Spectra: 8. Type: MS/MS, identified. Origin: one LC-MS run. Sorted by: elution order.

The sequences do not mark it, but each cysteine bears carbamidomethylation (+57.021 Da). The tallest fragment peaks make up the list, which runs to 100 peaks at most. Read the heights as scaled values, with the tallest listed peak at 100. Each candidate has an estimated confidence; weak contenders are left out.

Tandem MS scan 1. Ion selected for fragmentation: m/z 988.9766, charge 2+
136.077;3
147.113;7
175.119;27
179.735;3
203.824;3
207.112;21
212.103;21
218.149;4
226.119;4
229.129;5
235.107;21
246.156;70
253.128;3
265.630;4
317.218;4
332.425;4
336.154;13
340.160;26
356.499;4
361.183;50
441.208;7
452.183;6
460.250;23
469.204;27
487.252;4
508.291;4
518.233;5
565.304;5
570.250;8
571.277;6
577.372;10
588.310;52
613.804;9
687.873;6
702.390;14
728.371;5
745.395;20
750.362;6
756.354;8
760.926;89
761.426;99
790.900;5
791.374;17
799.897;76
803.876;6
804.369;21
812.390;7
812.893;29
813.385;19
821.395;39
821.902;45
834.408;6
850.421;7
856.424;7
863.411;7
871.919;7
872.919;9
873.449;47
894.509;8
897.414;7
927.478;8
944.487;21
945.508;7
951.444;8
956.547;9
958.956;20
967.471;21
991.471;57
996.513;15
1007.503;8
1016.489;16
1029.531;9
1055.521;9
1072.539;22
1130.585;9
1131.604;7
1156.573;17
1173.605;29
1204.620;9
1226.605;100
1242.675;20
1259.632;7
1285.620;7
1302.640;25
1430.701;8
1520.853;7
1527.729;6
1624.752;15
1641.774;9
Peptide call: SFTPNQETQAQR[Deamidated]QVDAR, 90% or SFTPNQETQAQRQ[Deamidated]VDAR, 5%
Chemical formula: C81H129N27O31
What each peak is for the leading candidate: 175.119 y1, 207.112 a2, 212.103 internal PN, 229.129 y2-NH3, 235.107 b2, 246.156 y2, 336.154 b3, 340.160 internal PNQ, 361.183 y3, 441.208 internal TPNQ, 460.250 y4, 469.204 internal PNQE, 570.250 internal PNQET, 571.277 y5-NH3, 588.310 y5, 728.371 y6-NH3, 745.395 y6, 812.390 y14-H2O++, 812.893 y14-NH3++, 821.395 y14++, 821.902 y14++ isotope, 856.424 y7-NH3, 863.411 y15-NH3++, 871.919 y15++, 873.449 y7, 927.478 y8-NH3, 944.487 y8, 1055.521 y9-NH3, 1072.539 y9, 1156.573 y10-NH3, 1173.605 y10, 1285.620 y11-NH3, 1302.640 y11, 1430.701 y12, 1527.729 y13-NH3, 1624.752 y14-NH3, 1641.774 y14

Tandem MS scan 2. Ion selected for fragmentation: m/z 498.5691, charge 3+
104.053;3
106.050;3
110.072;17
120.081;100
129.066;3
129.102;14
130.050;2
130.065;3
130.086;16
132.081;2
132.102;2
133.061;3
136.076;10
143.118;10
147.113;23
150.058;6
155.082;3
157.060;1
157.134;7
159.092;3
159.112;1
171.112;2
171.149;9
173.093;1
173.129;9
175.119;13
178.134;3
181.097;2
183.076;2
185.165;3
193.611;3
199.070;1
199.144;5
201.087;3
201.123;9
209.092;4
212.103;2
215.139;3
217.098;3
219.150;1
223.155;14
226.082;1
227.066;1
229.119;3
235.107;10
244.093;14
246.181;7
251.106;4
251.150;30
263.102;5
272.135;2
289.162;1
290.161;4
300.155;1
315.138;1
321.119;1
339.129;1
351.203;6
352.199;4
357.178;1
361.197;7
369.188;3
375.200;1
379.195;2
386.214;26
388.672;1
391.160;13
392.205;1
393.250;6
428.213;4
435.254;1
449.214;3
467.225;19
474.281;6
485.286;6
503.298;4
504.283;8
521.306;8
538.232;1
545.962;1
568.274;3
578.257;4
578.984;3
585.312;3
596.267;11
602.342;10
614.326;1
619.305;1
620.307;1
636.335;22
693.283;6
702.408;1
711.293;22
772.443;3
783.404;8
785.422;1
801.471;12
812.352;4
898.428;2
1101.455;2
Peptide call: HLTDEDFDQFVK, 99%
Chemical formula: C67H96N16O23
What each peak is: 110.072 Imm-H, 120.081 Imm-F, 129.102 y1-H2O, 130.086 y1-NH3, 147.113 y1, 215.139 internal LT, 223.155 a2, 235.107 internal DF-CO, 244.093 internal DQ, 246.181 y2, 251.150 b2, 263.102 internal DF, 352.199 b3, 375.200 internal QFV, 391.160 internal FDQ, 392.205 y6++, 393.250 y3, 449.214 b4-H2O, 467.225 b4, 503.298 y4-H2O, 504.283 y4-NH3, 521.306 y4, 538.232 internal FDQF, 568.274 a5, 578.257 b5-H2O, 596.267 b5, 619.305 y5-NH3, 636.335 y5, 693.283 b6-H2O, 711.293 b6, 783.404 y6, 898.428 y7, 1101.455 b9

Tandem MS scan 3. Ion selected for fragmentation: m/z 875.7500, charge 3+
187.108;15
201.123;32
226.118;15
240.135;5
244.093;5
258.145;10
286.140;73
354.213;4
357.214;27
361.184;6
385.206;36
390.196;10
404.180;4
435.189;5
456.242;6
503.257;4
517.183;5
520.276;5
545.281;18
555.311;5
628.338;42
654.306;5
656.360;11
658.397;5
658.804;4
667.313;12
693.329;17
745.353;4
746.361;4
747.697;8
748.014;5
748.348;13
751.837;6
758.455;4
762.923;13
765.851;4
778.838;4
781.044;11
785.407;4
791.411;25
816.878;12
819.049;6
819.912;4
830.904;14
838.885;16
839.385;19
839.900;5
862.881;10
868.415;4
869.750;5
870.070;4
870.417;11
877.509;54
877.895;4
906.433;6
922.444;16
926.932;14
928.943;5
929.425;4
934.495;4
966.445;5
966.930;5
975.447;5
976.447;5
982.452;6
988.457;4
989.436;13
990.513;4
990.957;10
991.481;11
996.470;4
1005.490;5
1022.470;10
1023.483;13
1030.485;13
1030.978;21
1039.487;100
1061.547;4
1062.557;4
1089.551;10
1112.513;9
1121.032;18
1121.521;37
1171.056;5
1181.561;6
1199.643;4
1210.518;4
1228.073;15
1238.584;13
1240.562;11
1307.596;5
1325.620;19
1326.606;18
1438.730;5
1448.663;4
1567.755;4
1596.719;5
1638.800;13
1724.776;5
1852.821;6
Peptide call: GIDVYPQKEFDEDSEDRLVNEK, 99%
Chemical formula: C113H173N29O43
What each peak is: 258.145 a3, 286.140 b3, 354.213 internal PQK, 357.214 a4, 385.206 b4, 390.196 y3, 456.242 internal LVNE, 545.281 y9++, 658.804 y11-NH3++, 667.313 y11++, 745.353 internal PQKEFD, 758.455 y6, 819.049 y20+++, 862.881 y14++, 869.750 parent-H2O+++, 870.070 parent-NH3+++, 926.932 y15++, 982.452 y16-NH3++, 990.957 y16++, 1030.485 y17-H2O++, 1030.978 y17-NH3++, 1039.487 y17++, 1089.551 y9, 1112.513 y18-NH3++, 1121.032 y18++, 1228.073 y20++, 1448.663 y12, 1724.776 y14, 1852.821 y15

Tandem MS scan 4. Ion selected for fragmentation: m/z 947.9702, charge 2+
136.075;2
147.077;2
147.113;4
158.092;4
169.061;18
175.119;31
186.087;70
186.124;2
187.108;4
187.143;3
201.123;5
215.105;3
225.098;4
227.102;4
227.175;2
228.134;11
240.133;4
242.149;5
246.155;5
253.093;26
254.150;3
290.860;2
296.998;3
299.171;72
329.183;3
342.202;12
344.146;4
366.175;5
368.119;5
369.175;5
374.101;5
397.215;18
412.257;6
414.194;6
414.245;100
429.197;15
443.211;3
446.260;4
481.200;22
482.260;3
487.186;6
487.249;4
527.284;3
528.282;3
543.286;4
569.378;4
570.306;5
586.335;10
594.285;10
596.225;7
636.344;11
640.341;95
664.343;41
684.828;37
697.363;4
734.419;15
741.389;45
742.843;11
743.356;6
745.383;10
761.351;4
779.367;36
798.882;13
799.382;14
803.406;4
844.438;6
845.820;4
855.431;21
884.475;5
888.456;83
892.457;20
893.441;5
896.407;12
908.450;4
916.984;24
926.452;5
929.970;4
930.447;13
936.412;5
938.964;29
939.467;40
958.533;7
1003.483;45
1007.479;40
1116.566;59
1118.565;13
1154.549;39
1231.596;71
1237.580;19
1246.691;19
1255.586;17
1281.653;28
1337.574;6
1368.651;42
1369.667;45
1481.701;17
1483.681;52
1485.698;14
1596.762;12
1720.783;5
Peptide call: GQLLDHDLDFTPEPAAR, 99%
Chemical formula: C83H127N23O28
What each peak is: 158.092 a2, 169.061 b2-NH3, 175.119 y1, 186.087 b2, 225.098 internal DH-CO, 227.102 internal PE, 227.175 internal LL, 240.133 internal PAA, 242.149 internal QL, 246.155 y2, 253.093 internal DH, 299.171 b3, 342.202 internal LLD, 344.146 internal DLD, 366.175 internal LDH, 368.119 internal DHD, 369.175 internal EPAA, 397.215 y4-NH3, 412.257 b4, 414.245 y4, 527.284 b5, 543.286 y5, 636.344 a6, 640.341 y6, 664.343 b6, 684.828 y12++, 741.389 y7, 761.351 b7-H2O, 779.367 b7, 798.882 y14++, 799.382 y14++ isotope, 855.431 y15++, 888.456 y8, 892.457 b8, 938.964 parent-H2O++, 939.467 parent-H2O++ isotope, 1003.483 y9, 1007.479 b9, 1116.566 y10, 1154.549 b10, 1231.596 y11, 1237.580 b11-H2O, 1255.586 b11, 1368.651 y12, 1481.701 b13, 1483.681 y13, 1596.762 y14

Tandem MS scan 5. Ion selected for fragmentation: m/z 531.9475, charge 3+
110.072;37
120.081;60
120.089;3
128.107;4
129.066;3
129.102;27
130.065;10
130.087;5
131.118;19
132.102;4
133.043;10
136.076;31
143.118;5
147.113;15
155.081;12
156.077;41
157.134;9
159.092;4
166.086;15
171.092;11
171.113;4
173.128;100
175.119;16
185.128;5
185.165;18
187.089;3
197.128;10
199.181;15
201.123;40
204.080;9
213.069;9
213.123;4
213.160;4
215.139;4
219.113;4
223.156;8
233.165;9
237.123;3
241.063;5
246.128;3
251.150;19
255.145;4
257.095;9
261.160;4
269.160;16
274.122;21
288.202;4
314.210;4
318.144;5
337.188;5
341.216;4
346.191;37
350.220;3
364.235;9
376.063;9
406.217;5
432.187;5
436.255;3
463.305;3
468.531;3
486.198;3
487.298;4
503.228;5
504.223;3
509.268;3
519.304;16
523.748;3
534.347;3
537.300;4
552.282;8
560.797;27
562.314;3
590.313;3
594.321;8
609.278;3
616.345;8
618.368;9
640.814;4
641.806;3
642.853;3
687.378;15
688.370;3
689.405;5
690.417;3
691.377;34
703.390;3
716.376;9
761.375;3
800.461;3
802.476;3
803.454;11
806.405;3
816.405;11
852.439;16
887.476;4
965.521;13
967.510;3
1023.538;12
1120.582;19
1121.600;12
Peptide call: SIICPGYNAVLHIH, 99%
Chemical formula: C72H112N20O19S
What each peak is: 110.072 Imm-H, 133.043 Imm-C(cam), 136.076 Imm-Y, 156.077 y1, 173.128 a2, 201.123 b2, 251.150 y2-H2O, 269.160 y2, 314.210 b3, 318.144 internal PGY, 350.220 internal VLH, 364.235 internal LHI, 406.217 y3, 432.187 internal PGYN, 463.305 internal VLHI, 503.228 internal PGYNA, 519.304 y4, 552.282 y10-NH3++, 560.797 y10++, 618.368 y5, 640.814 y11++, 689.405 y6, 803.454 y7, 1023.538 y9, 1120.582 y10

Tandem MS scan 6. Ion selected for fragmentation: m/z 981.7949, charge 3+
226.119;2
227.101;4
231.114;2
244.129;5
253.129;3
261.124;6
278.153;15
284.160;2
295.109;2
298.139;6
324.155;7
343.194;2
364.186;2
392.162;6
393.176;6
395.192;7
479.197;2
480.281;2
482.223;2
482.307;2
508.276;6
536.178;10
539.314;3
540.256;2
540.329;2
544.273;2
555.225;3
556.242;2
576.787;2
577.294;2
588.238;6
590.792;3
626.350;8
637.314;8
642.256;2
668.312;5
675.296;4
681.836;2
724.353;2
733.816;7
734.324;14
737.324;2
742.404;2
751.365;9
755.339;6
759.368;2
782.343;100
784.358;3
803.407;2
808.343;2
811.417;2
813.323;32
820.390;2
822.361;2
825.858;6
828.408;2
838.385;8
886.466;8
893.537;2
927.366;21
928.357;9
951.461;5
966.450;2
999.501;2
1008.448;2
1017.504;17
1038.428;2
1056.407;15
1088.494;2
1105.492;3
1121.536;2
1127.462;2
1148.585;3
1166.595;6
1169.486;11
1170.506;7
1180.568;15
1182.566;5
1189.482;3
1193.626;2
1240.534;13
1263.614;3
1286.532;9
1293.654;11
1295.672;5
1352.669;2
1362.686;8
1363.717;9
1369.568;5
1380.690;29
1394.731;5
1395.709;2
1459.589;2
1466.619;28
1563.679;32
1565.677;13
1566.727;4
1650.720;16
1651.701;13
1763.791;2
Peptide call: VDKPVSPYMYISPPEALENPCYDMK, 99%
Chemical formula: C132H199N29O41S3
What each peak is: 227.101 internal PE, 244.129 internal DK, 261.124 y2-NH3, 278.153 y2, 284.160 internal PVS, 295.109 internal YM, 298.139 internal PEA, 324.155 internal PPE, 343.194 b3, 364.186 internal YIS, 392.162 internal PYM, 393.176 y3, 395.192 internal PPEA, 479.197 internal SPYM, 508.276 internal PPEAL, 536.178 internal PCYD, 539.314 b5, 544.273 internal PVSPY, 555.225 internal PYMY, 556.242 y4, 590.792 b10++, 626.350 b6, 637.314 internal PPEALE, 668.312 internal PYMYI, 681.836 b12-H2O++, 733.816 y12++, 755.339 internal PYMYIS, 782.343 y13++, 813.323 y6, 825.858 y14++, 886.466 b8, 927.366 y7, 999.501 b9-H2O, 1017.504 b9, 1056.407 y8, 1169.486 y9, 1180.568 b10, 1240.534 y10, 1293.654 b11, 1362.686 b12-H2O, 1369.568 y11, 1380.690 b12, 1466.619 y12, 1563.679 y13, 1650.720 y14, 1763.791 y15

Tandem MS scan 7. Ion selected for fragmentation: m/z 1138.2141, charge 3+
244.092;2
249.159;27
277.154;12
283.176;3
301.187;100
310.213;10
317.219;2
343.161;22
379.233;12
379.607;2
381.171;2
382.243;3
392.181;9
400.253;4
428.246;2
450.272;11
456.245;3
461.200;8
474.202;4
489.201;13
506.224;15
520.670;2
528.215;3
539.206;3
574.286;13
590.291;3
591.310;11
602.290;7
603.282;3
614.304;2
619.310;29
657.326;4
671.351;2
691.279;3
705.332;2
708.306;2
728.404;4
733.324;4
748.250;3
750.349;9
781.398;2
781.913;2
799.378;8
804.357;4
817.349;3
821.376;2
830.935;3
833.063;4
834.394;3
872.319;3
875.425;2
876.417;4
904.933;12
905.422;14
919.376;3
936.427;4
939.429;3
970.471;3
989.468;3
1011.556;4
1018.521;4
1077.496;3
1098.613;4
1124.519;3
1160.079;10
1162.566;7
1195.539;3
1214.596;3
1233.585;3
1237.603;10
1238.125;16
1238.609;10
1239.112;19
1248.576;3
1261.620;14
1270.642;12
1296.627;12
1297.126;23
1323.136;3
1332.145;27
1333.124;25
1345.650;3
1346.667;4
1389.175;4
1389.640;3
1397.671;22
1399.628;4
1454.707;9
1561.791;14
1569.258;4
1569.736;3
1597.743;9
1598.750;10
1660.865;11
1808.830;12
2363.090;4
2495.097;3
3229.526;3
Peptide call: YIDNLMADGTCQDAAIVGYKDSPSVWAAVPGK, 99%
Chemical formula: C150H230N38O49S2
What each peak is: 244.092 internal QD, 249.159 a2, 277.154 b2, 283.176 y3-H2O, 301.187 y3, 343.161 internal IDN, 382.243 y4-H2O, 392.181 b3, 400.253 y4, 456.245 internal IDNL, 474.202 internal DNLM, 489.201 b4-NH3, 506.224 b4, 591.310 a5, 602.290 b5-NH3, 619.310 b5, 671.351 y13++, 728.404 y7, 733.324 b6-NH3, 750.349 b6, 781.398 y15++, 804.357 b7-NH3, 821.376 b7, 830.935 y16++, 919.376 b8-NH3, 936.427 b8, 1011.556 y10, 1098.613 y11, 1160.079 y22++, 1239.112 y24++, 1296.627 y25++, 1297.126 y25++ isotope, 1323.136 y26-H2O++, 1332.145 y26++, 1389.175 y27-NH3++, 1397.671 y27++, 1561.791 y15, 1660.865 y16

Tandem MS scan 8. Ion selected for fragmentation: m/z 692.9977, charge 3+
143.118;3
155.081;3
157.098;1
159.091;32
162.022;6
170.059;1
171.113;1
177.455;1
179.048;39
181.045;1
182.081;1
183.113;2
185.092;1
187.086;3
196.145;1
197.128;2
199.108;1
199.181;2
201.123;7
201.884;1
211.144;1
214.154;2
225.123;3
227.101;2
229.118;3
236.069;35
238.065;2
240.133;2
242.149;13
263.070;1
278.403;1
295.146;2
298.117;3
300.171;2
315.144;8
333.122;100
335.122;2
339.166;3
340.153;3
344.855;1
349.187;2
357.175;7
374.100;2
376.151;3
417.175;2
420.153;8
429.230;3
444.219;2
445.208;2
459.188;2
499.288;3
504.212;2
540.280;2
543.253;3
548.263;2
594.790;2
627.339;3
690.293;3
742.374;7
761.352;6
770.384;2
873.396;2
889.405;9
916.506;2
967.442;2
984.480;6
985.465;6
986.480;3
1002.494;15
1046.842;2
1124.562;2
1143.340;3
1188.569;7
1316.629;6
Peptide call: LQGSLQDM[Oxidation]LWQLDLSPGC, 99%
Chemical formula: C89H141N23O30S2
What each peak is: 155.081 internal PG, 157.098 internal SP-CO, 159.091 Imm-W, 179.048 y1, 183.113 internal SL-H2O, 185.092 internal SP, 201.123 internal SL, 214.154 a2, 225.123 b2-NH3, 229.118 internal LD, 236.069 y2, 242.149 b2, 263.070 internal DM[Oxidation], 300.171 internal LW, 315.144 internal WQ, 333.122 y3, 357.175 internal LQD, 376.151 internal DM[Oxidation]L, 420.153 y4, 429.230 internal LDLS, 499.288 b5, 504.212 internal LQDM[Oxidation], 543.253 internal WQLD, 627.339 b6, 742.374 b7, 761.352 y7, 889.405 b8, 984.480 b9-H2O, 985.465 b9-NH3, 1002.494 b9, 1188.569 b10, 1316.629 b11

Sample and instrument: The sample analysed here came from Homo sapiens. Sample conditions: material: peripheral blood mononuclear cell nuclear extract; treatment: none (nuclear proteome); extract: nuclear extract, FASP digest; method: label-free, UPS2 spike-in. Precursor fragmentation: HCD.